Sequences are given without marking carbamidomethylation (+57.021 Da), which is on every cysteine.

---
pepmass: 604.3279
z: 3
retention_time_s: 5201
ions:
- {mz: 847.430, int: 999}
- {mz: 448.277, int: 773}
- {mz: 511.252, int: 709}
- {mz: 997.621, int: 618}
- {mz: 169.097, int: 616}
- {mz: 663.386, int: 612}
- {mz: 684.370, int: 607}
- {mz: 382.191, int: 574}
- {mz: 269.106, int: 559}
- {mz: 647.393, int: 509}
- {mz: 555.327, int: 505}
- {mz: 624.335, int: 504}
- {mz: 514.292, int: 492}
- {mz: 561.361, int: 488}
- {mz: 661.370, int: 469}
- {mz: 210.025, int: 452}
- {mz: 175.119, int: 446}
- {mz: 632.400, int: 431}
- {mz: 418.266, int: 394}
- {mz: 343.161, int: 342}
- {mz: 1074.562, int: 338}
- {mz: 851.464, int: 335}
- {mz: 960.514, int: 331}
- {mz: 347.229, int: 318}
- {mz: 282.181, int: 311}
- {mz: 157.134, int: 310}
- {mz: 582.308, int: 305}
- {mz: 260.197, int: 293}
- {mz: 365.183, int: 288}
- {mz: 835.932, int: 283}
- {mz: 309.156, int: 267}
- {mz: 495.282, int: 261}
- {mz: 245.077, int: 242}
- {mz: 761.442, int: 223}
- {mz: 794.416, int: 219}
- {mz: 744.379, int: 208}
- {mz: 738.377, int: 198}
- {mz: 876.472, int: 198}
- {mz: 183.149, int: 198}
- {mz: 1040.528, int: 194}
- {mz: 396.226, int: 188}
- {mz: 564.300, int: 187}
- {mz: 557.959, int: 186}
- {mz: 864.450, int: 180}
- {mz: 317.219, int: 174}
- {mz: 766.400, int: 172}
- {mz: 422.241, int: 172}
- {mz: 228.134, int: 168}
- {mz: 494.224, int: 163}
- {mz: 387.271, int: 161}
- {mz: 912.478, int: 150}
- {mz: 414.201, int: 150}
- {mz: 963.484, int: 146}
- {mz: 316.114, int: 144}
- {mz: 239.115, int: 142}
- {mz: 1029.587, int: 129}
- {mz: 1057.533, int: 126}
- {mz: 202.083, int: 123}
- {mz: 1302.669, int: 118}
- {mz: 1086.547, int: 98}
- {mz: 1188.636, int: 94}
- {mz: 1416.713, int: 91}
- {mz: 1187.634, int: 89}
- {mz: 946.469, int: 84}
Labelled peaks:
260.197 → y2 +LK
317.219 → y3 +G
418.266 → y4 +T
555.327 → y5 +H
684.370 → y6 +E
847.430 → y7 +Y
960.514 → y8 +L
1074.562 → y9 +N
1187.634 → y10 +L
1302.669 → y11 +D
1416.713 → y12 +N
282.181 → b3 +IPA
624.335 → b6 +IND
851.464 → b8 +LN
1057.533 → y9-NH3
183.149 → a2
343.161 → internal IND
396.226 → internal PAIN
414.201 → internal AIND
511.252 → internal PAIND
1188.636 → y10+i
Proposed peptide: IPAINDLNLYEHTGLK
Probability correct: 0.99
Modified residues: none
Formula: C82H131N21O25
Precursor mass error: -0.3 ppm
Share of listed intensity explained: 35%
Cleavages seen: 12 of 15
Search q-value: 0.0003
Residues the ladder does not order: I1-A3, L15-K16

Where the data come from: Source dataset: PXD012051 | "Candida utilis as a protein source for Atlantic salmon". Taxon: Salmo salar. Experimental condition: material: blood plasma. Proteolysis: trypsin. MS/MS acquired on Q Exactive.